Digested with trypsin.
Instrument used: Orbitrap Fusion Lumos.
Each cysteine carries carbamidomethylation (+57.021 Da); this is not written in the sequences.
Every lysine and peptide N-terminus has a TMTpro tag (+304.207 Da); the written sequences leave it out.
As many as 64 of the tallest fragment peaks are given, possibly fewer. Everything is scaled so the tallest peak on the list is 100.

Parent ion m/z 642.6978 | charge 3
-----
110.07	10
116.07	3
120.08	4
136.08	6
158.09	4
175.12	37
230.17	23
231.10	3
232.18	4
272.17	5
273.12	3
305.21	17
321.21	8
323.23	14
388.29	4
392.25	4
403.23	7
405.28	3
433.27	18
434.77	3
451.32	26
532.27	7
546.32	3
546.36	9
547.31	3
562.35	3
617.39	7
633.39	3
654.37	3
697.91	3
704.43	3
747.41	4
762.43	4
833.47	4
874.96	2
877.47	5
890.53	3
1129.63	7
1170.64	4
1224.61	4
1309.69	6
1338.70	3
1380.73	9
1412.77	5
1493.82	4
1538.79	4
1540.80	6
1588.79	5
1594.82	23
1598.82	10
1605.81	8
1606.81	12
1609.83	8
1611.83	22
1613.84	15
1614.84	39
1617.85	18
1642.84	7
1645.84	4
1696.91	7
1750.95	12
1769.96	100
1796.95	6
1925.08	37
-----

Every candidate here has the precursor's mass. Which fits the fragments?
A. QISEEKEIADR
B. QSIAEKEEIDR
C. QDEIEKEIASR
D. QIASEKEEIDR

Candidate D, QIASEKEEIDR. Looking at matched b and y ions, we get 8 for A, 12 for B, 4 for C and 16 for D.

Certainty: confident
Peak assignments: 158.09 y(1)-NH3, 175.12 y(1), 273.12 y(2)-NH3, 305.21 whole tag, 403.23 y(3), 405.28 a(1), 433.27 b(1), 532.27 y(4), 546.36 b(2), 547.31 y(6)++, 617.39 b(3), 633.39 b(6)++, 697.91 b(7)++, 704.43 b(4), 747.41 y(10)++, 762.43 b(8)++, 833.47 b(5), 1309.69 y(8), 1380.73 y(9), 1493.82 y(10)